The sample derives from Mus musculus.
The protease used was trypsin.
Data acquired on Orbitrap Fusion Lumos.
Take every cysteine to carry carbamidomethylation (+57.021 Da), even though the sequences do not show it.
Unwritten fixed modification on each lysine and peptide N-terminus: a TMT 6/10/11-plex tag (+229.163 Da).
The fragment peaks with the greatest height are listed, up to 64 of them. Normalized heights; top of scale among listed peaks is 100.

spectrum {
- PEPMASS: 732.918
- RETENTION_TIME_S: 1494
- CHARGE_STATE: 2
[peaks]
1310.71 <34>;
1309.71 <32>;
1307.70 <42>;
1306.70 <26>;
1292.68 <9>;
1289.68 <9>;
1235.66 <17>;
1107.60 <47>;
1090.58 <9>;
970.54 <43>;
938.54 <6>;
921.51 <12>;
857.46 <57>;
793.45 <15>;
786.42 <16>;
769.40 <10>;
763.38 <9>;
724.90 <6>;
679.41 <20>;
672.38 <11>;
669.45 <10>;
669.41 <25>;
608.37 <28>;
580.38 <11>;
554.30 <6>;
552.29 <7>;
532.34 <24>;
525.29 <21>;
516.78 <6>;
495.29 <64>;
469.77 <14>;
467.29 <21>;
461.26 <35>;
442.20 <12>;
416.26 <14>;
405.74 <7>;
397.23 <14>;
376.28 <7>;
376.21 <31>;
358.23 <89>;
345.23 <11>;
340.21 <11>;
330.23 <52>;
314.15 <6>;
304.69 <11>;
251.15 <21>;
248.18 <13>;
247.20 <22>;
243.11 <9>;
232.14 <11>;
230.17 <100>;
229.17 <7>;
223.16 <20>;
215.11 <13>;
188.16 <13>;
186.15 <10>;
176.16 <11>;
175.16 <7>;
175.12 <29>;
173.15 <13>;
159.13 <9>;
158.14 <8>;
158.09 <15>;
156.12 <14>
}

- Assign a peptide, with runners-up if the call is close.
  QHLANQQALGR
Confidence: 99%
Alternatives: none

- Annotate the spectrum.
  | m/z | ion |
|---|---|
| 158.09 | y1-NH3 |
| 175.12 | y1 |
| 215.11 | y2-NH3 |
| 223.16 | int. HL-CO |
| 230.17 | cleaved tag |
| 232.14 | y2 |
| 243.11 | int. NQ |
| 251.15 | int. HL |
| 314.15 | int. ANQ |
| 330.23 | a1 |
| 345.23 | y3 |
| 358.23 | b1 |
| 397.23 | b5²⁺ |
| 416.26 | y4 |
| 442.20 | int. ANQQ |
| 461.26 | b6²⁺ |
| 467.29 | a2 |
| 495.29 | b2 |
| 516.78 | b7-NH3²⁺ |
| 525.29 | b7²⁺ |
| 552.29 | b8-NH3²⁺ |
| 554.30 | y10²⁺ |
| 580.38 | a3 |
| 608.37 | b3 |
| 672.38 | y6 |
| 679.41 | b4 |
| 769.40 | y7-NH3 |
| 786.42 | y7 |
| 793.45 | b5 |
| 857.46 | y8 |
| 921.51 | b6 |
| 970.54 | y9 |
| 1090.58 | y10-NH3 |
| 1107.60 | y10 |